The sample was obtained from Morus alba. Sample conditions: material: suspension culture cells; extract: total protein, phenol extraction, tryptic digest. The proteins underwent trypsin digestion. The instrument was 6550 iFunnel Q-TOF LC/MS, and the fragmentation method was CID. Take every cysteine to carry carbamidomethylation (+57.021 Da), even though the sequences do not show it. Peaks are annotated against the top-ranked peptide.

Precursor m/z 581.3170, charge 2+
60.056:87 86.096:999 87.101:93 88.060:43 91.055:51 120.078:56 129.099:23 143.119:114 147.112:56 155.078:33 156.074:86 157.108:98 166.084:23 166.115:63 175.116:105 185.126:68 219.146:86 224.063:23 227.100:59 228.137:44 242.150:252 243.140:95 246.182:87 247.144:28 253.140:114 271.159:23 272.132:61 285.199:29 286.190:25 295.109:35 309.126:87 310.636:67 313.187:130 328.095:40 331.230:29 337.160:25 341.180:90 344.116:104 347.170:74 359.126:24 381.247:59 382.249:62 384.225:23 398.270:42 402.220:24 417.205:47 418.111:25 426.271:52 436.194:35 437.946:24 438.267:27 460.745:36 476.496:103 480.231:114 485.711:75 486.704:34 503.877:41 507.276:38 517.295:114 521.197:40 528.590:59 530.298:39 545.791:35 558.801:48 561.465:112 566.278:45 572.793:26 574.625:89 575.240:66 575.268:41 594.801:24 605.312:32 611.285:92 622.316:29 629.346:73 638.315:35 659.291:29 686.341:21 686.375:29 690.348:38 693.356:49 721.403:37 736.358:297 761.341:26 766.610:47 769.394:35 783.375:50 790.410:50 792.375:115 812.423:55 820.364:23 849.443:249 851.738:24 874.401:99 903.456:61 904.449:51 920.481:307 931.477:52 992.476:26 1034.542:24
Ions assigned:
147.112 → y1 +K
246.182 → y2 +V
622.316 → y5 +S[Formyl]NF
736.358 → y6 +N
849.443 → y7 +L
920.481 → y8 +A
460.745 → y8^2
517.295 → y9^2 +I
545.791 → y10^2 +G
242.150 → b3 +AGI
313.187 → b4 +A
426.271 → b5 +L
769.394 → b8 +NS[Formyl]N
903.456 → y8-17
638.315 → b7-17
572.793 → parent-17^2
86.096 → Imm-L/I
120.078 → Imm-F
87.101 → Imm-L/I 13C
Peptide call: AGIALNS[Formyl]NFVK (very likely, 85%)
Mods: formylation on S7; Formula: C52H84N14O16; Mass error: +0.4 ppm; Cleavages seen: 9 of 10; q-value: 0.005; From protein: Glyceraldehyde-3-phosphate dehydrogenase (L484_006727, W9RTC6); Protein positions: 304-314; Residues whose order the peaks leave open: S7-N8